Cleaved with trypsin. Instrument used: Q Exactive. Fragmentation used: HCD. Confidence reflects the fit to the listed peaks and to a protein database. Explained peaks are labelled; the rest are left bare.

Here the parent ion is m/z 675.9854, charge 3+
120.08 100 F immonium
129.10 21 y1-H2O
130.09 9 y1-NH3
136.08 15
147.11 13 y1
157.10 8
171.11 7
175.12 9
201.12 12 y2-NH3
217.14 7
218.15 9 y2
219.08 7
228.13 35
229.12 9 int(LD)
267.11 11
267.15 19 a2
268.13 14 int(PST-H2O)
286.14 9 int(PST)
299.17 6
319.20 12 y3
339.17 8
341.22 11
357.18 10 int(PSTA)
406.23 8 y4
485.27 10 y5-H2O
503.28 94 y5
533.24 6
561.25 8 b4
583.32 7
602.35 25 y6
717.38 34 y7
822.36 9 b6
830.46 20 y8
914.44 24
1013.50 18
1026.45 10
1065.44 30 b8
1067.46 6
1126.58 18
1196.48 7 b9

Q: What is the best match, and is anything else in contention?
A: FFEHNFQDMLDVPSTAK (prob. 0.99)

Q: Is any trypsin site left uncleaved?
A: None present.